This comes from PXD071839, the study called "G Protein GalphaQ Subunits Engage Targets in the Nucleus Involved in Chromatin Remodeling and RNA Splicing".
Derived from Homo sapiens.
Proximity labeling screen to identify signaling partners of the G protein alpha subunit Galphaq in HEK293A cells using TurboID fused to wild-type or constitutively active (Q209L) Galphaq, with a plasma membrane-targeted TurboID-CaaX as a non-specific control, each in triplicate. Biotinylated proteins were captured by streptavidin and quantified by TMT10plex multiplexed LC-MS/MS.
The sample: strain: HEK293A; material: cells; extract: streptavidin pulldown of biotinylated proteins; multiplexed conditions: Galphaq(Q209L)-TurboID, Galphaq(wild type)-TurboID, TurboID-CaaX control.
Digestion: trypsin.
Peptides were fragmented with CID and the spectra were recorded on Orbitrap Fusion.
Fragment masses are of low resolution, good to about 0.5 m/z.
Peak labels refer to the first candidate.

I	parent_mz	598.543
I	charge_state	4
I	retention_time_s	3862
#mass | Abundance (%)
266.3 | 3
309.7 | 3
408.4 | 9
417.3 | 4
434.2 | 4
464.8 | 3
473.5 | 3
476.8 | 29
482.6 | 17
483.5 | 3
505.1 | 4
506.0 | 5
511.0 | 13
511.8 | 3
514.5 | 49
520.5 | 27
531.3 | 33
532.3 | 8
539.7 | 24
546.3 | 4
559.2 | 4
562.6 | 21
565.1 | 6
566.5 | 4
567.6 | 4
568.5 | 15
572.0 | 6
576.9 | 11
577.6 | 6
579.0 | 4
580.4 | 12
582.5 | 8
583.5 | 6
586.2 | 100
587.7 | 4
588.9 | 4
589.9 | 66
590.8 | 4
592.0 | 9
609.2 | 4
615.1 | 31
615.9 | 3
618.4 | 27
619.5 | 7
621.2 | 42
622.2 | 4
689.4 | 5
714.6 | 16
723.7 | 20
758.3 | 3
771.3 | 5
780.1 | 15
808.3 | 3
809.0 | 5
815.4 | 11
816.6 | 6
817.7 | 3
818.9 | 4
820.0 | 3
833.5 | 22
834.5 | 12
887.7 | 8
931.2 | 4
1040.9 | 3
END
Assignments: y4 434.2; y5 +P 531.3; y6 +S 618.4; y7 +A 689.4; y9 +GS 833.5; b3 +[+304.2071]-SSS 566.5; b10++ 723.7; b10+++ 482.6; b11++ +I 780.1; b11+++ 520.5; b12+++ +G 539.7; b13+++ +S 568.5; b14++ +A 887.7; b14+++ 592.0; b15++ +S 931.2; b15+++ 621.2; y9-H2O 815.4; b10-H2O++ 714.6; y5 isotope 532.3; y6 isotope 619.5; y9-H2O isotope 816.6; y9 isotope 834.5
Candidate sequences:
* [+304.2071]-SSSDHHFNQTIGSASPSTAR	very likely, 90%
Modifications: a TMTpro tag on the N-terminus
Theoretical neutral mass: 2390.1536 Da
Share of listed intensity explained: 41%
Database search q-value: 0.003
Protein match: Desmoglein-1 (DSG1, Q02413)
Protein's organism: Homo sapiens
Stretches of unproven order: S1-S3, D4-T10, S17-R20